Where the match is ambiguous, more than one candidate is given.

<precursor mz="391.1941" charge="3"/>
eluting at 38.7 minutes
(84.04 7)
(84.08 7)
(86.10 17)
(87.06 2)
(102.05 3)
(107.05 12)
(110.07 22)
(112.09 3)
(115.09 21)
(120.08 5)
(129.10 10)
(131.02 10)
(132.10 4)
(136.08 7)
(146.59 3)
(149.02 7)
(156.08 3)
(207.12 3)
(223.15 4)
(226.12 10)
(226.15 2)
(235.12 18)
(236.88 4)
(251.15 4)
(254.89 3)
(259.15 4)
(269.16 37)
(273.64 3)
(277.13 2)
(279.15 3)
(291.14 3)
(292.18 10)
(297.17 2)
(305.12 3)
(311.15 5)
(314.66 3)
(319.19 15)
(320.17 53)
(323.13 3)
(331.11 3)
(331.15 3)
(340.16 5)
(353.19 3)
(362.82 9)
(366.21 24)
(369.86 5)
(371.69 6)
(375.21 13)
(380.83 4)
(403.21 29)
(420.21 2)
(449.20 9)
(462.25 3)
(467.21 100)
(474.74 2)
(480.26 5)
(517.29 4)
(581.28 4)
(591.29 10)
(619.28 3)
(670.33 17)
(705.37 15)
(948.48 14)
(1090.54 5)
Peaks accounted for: 467.21 (b3); 320.17 (b2); 269.16 (y2); 403.21 (b3-CH4SO); 366.21 (y3); 110.07 (Imm-H); 235.12 (int. PH); 86.10 (Imm-L/I); 705.37 (y6); 226.12 (int. PQ); 591.29 (y5-NH3); 292.18 (a2); 449.20 (b3-H2O); 84.04 (Imm-Q-NH3); 136.08 (Imm-Y); 369.86 (prec-CH4SO³⁺); 340.16 (int. PQN); 480.26 (y4); 251.15 (y2-H2O); 132.10 (y1); 207.12 (int. PH-CO); 112.09 (Imm-R-NH3); 462.25 (y4-H2O); 353.19 (y6²⁺); 87.06 (Imm-N)
Assignment: RYM[Oxidation]PQNPHI
How sure: confident
Not ruled out: -
Mods: oxidation on M3
Intensity explained: 64%
Protein: Histone-binding protein RBBP7 (RBBP7, Q16576)
Order taken from the database: R1-Y2, P4-Q5

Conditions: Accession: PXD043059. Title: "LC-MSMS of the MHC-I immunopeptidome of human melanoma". The sample is from Homo sapiens. Sample conditions: extract: MHC class I immunoprecipitated peptides. No digest: the peptides were measured without adding a protease. The instrument used was orbitrap.